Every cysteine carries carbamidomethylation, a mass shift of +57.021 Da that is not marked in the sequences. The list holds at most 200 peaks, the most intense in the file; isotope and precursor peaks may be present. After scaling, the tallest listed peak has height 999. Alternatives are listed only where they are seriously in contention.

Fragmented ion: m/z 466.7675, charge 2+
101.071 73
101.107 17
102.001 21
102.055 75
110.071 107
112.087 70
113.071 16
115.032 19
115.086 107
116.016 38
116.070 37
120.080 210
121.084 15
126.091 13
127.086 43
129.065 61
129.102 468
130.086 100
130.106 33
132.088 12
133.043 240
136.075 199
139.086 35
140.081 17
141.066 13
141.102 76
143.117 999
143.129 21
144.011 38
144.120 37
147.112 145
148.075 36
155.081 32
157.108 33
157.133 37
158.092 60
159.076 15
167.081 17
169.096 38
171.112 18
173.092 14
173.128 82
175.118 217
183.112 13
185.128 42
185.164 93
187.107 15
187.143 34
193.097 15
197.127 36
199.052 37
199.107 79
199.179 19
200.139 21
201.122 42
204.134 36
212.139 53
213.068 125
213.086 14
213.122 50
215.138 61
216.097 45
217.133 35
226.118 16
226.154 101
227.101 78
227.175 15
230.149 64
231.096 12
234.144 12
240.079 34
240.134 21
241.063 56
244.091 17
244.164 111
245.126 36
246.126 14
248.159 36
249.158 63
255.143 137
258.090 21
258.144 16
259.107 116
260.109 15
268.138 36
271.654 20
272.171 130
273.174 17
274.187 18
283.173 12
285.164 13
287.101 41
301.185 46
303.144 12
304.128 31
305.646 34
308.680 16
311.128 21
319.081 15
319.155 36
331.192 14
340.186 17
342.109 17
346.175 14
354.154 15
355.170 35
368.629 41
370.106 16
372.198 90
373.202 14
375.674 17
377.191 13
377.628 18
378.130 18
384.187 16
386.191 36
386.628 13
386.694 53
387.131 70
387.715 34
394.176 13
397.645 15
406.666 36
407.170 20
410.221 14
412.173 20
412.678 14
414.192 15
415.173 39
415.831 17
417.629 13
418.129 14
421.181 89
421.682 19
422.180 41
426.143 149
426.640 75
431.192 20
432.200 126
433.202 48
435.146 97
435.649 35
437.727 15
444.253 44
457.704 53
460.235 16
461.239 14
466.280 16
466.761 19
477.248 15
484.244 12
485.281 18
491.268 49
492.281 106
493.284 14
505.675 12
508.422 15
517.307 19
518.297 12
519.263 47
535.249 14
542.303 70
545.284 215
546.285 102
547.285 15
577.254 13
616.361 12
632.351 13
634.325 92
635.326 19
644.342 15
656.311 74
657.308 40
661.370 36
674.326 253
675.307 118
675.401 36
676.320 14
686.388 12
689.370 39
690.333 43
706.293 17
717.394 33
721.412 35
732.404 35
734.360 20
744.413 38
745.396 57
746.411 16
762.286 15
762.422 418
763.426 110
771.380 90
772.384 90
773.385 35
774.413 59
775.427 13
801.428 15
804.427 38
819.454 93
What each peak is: none
Best candidate: not identified
Measured neutral mass: 931.520 Da

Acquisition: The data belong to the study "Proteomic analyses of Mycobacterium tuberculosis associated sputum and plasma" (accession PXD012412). Species listed for the study: Mycobacterium tuberculosis and Homo sapiens. Conditions of this sample: extract: FASP tryptic digest. The protease used was trypsin. Fragmentation: HCD; instrument: Q Exactive.